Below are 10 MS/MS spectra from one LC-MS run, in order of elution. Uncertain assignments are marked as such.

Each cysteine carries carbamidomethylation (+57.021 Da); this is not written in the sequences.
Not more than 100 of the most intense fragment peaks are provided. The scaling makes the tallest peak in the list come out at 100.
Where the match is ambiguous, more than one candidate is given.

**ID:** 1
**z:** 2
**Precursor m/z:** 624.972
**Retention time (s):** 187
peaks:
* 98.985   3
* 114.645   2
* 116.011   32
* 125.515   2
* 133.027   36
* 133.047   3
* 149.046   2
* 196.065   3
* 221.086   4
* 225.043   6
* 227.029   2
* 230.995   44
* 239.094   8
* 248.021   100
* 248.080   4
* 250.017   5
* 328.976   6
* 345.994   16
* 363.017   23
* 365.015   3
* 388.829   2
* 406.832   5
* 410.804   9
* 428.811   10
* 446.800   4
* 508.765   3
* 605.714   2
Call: not identified

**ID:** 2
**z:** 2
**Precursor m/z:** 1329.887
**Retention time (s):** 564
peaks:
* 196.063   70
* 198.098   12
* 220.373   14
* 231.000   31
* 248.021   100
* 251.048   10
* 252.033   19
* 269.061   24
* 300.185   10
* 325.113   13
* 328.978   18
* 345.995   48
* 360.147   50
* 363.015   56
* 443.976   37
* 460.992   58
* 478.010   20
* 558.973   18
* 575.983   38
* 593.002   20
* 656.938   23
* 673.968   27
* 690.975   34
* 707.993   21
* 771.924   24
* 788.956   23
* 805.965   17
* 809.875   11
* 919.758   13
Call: unidentified

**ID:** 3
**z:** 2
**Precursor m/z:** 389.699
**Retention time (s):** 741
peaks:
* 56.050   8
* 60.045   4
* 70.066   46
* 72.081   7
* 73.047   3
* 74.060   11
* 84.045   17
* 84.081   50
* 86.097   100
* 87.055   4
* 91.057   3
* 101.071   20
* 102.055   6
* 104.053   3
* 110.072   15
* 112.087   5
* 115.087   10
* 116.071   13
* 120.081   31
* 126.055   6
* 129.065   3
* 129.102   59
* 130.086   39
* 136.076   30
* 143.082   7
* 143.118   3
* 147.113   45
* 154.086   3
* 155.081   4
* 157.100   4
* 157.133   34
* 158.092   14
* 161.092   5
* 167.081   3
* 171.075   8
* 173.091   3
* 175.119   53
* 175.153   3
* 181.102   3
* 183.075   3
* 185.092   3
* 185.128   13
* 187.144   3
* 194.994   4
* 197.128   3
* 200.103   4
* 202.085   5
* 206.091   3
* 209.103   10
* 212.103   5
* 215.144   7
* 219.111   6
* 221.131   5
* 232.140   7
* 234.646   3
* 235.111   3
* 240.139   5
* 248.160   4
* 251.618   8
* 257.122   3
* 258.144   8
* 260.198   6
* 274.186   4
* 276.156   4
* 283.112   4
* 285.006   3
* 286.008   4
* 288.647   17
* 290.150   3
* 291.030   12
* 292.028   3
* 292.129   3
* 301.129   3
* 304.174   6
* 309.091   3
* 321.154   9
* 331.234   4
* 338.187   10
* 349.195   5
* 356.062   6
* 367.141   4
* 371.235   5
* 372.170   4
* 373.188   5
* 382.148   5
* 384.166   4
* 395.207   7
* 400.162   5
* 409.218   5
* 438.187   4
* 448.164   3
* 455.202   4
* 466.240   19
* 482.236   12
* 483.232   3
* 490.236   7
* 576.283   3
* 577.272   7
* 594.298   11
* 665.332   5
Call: no peptide assigned

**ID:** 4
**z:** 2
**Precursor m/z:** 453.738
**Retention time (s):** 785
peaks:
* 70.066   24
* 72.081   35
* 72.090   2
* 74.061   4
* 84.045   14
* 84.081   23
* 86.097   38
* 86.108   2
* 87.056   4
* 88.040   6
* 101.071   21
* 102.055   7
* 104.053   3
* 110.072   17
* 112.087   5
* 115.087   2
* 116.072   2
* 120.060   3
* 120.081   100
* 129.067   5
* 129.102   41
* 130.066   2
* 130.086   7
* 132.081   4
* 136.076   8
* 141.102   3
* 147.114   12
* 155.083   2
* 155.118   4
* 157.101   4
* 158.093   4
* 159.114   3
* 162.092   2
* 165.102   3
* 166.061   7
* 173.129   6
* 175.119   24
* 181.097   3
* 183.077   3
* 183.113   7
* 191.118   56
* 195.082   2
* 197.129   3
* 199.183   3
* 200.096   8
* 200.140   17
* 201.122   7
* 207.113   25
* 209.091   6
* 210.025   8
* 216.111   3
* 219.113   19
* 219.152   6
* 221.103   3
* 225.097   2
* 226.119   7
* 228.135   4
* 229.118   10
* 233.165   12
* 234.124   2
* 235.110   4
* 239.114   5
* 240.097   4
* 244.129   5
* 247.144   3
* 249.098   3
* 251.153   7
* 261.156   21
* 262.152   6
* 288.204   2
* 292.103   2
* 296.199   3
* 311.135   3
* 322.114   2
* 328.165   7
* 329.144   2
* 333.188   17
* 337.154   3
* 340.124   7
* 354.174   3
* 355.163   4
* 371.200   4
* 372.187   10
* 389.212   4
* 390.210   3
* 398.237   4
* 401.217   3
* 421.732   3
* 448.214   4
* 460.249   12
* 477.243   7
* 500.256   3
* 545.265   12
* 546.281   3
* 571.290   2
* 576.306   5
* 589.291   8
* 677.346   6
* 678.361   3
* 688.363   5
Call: AFVEAQNK
Estimated probability: 90%
Matched peaks:
120.081 imm. F
191.118 a2+
129.102 y1-H2O+
72.081 imm. V
84.081 imm. K-NH3
101.071 imm. Q
261.156 y2+
219.113 b2+
84.045 imm. E-H2O
147.114 y1+
460.249 y4+
372.187 y3-NH3+
589.291 y5+
130.086 y1-NH3+
102.055 imm. E
688.363 y6+
244.129 y2-NH3+
389.212 y3+
87.056 imm. N
500.256 b5-H2O+
311.135 internal-EAQ-H2O
329.144 internal-EAQ
571.290 y5-H2O+

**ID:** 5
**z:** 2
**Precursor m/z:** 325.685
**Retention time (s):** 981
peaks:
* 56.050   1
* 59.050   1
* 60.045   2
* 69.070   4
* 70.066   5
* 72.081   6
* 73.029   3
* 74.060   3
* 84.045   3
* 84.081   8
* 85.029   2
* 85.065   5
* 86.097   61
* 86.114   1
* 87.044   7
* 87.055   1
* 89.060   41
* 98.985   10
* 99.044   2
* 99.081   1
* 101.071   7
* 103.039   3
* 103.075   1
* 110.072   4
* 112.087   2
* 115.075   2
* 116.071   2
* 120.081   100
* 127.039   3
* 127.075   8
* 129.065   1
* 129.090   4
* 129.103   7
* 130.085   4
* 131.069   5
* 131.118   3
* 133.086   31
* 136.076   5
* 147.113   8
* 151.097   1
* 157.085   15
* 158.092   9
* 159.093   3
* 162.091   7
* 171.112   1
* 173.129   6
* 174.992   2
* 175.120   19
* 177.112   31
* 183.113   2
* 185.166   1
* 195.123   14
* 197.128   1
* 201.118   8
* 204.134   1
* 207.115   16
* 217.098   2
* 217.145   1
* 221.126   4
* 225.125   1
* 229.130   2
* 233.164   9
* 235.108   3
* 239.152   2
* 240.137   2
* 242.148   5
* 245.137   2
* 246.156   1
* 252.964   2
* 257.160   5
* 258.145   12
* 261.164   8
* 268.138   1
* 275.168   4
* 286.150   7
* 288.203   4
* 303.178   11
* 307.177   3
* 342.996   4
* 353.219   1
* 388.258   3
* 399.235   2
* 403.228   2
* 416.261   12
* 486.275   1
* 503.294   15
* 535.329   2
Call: no reliable match

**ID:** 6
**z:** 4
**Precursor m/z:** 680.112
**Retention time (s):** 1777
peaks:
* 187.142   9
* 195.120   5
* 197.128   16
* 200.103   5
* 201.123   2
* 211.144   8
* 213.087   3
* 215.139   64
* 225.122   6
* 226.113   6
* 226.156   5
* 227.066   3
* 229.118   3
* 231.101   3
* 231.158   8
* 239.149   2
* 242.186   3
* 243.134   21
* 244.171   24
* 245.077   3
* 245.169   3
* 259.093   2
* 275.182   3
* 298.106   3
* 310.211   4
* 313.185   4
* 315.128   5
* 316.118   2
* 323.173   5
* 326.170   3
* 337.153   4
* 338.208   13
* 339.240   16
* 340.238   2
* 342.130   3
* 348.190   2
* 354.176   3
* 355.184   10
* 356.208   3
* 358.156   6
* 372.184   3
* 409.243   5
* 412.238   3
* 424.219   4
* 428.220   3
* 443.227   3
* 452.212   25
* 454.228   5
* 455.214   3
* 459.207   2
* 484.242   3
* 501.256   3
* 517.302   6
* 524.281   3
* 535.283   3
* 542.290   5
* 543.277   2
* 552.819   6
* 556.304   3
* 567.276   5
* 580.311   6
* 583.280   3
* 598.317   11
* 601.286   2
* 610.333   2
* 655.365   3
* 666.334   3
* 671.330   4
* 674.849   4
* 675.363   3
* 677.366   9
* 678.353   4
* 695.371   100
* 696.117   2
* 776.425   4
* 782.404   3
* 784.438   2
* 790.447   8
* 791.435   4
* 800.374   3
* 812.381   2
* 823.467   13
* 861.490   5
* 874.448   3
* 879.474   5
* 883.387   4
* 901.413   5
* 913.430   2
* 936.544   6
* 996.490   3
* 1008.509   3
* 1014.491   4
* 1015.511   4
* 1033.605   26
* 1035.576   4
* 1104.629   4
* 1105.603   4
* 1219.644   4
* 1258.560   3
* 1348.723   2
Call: EIIAQDKVEETLEDAPLKPPQEPK
Estimated probability: 90%
Matched peaks:
695.371 y6+
215.139 a2+
1033.605 y9+
452.212 internal-PPQE
243.134 b2+
339.240 internal-PLK
338.208 b3-H2O+
823.467 y7+
598.317 y5+
677.366 y6-H2O+
211.144 internal-PL
517.302 y9++
580.311 y5-H2O+
225.122 b2-H2O+
358.156 internal-VEE
936.544 y8+
552.819 y10++
409.243 b4-H2O+
315.128 internal-AQD
200.103 internal-AQ
879.474 b8-H2O+
226.156 y2-H2O+
678.353 y6-NH3+
1219.644 y11+
313.185 internal-IAQ
1104.629 y10+
674.849 y12++
242.186 internal-LK
501.256 y4+
372.184 internal-QDK
412.238 y7++
227.066 internal-ED-H2O
484.242 y4-NH3+
229.118 internal-VE
782.404 b21+++
666.334 y12-NH3++
245.077 internal-ED
1348.723 y12+
610.333 y11++
201.123 internal-VE-CO
259.093 internal-EE
459.207 internal-VEET
348.190 y6++

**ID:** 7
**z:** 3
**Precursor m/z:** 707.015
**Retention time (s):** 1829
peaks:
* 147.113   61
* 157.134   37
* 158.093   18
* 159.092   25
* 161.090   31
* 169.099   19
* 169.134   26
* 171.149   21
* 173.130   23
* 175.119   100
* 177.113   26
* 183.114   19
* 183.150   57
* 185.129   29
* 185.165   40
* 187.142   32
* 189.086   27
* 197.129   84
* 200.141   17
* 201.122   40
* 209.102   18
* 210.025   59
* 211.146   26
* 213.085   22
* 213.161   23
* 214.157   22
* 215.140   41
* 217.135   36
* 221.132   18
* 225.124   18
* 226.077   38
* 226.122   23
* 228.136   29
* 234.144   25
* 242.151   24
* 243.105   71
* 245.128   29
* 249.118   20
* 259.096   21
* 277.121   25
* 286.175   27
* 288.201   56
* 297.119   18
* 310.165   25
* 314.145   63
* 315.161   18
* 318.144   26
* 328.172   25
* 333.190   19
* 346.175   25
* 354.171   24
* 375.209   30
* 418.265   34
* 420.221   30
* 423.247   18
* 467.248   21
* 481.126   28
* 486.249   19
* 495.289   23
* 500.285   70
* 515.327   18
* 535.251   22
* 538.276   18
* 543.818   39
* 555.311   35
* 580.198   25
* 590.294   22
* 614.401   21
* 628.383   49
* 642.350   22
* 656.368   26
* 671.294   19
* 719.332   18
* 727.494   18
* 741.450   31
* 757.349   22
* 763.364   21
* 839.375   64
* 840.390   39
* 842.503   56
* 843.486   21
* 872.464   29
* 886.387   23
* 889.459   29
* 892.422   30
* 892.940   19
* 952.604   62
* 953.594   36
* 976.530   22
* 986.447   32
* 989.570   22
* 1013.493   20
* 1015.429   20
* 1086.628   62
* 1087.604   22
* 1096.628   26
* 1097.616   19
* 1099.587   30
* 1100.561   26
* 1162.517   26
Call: STFEEEGREVADITHALSK
Estimated probability: 25%
Matched peaks:
147.113 y1+
201.122 y4-NH3++
418.265 y4+
161.090 a2+
189.086 b2+
318.144 b3-H2O+
656.368 y6+
234.144 y2+

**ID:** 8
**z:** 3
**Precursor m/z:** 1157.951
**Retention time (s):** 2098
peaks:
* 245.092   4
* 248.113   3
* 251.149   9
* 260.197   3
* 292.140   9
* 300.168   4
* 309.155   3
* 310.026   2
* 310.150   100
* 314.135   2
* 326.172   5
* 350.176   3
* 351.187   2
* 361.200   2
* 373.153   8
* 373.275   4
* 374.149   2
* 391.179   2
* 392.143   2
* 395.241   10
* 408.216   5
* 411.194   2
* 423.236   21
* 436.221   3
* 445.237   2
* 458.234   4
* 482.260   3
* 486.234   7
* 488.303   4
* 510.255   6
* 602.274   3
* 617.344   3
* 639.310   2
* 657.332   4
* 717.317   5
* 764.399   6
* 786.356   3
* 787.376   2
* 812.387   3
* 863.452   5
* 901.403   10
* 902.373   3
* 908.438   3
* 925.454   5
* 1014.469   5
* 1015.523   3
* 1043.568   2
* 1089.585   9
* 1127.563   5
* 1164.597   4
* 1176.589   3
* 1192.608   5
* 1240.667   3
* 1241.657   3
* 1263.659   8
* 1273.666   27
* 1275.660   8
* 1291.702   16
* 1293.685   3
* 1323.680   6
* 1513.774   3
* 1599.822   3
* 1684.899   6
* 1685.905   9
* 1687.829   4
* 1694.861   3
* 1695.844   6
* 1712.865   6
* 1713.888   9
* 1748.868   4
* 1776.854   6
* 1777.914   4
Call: TAHIPEDAKDRIPGIVPM[+15.9949]QIPSPEVFEDLIK
Estimated probability: 90%
Matched peaks:
310.150 b3+
1273.666 y11+
423.236 b4+
395.241 a4+
292.140 b3-H2O+
1089.585 y9+
1685.905 y30++
251.149 internal-HI
373.153 internal-PM[+15.9949]Q
486.234 internal-PM[+15.9949]QI
510.255 internal-PSPEV
326.172 internal-PEV
488.303 y4+
300.168 y5-H2O++
373.275 y3+
617.344 y5+
1240.667 b23++
260.197 y2+
392.143 internal-FED
314.135 internal-SPE

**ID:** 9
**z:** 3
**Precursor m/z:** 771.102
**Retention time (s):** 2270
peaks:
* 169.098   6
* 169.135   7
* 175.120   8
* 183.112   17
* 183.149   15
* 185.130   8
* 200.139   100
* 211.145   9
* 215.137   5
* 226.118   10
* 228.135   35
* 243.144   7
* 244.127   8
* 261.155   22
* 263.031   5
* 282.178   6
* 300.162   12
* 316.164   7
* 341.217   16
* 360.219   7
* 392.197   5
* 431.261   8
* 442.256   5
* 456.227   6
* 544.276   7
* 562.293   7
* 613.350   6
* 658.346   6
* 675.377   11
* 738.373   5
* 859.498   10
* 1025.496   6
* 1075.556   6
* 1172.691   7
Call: NILASPIMNGKDVVAIIMAVNK
Estimated probability: 90%
Matched peaks:
200.139 a2+
228.135 b2+
261.155 y2+
341.217 b3+
183.149 internal-PI-CO
675.377 y6+
859.498 y8+
211.145 internal-PI
431.261 y4+
185.130 internal-LA
244.127 y2-NH3+
562.293 y5+
360.219 y3+
243.144 y2-H2O+
1172.691 y11+
456.227 internal-PIMN

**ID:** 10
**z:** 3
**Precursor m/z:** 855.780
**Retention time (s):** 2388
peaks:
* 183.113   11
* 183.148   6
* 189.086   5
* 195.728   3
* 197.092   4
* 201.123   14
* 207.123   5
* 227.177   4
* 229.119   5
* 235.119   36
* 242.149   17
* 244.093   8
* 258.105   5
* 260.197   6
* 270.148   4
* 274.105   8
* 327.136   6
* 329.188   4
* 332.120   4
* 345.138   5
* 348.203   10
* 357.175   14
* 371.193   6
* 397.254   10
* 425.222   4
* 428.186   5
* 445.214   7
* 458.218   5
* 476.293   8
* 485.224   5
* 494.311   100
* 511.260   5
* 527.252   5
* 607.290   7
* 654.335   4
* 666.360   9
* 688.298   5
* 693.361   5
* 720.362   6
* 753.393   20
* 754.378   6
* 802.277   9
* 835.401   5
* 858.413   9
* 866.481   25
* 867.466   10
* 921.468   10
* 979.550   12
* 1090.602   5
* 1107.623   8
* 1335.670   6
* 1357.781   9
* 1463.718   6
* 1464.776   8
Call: VTSEGALAEMLGADLQILSGDPHLK
Estimated probability: 90%
Matched peaks:
494.311 y4+
235.119 internal-PH
866.481 y8+
753.393 y7+
242.149 internal-LQ
357.175 internal-DLQ
201.123 b2+
979.550 y9+
183.113 b2-H2O+
397.254 y3+
348.203 internal-PHL
666.360 y6+
858.413 b9+
274.105 internal-SEG
1107.623 y10+
244.093 internal-GAD
445.214 internal-LAEM
371.193 internal-EGAL
260.197 y2+
207.123 internal-PH-CO
1090.602 y10-NH3+
229.119 internal-DL
189.086 internal-TS
527.252 b6-H2O+
227.177 internal-IL
425.222 y8-NH3++
270.148 b3-H2O+

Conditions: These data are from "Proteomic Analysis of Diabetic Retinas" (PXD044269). Sample organism: Mus musculus. The study asks how diabetes changes the retinal proteome and O-glycoproteome in mice. Retinas from streptozotocin-induced diabetic and vehicle-treated control mice were taken 12 weeks after injection and analysed by global GeLC-MS/MS proteomics, with a separate O-glycan enriched workflow. Conditions of this sample: strain: C57BL/6J; material: retina; extract: global proteome (no glycan enrichment). Digest: trypsin. The fragmentation method was HCD, and the measurements were made on LTQ Orbitrap Velos.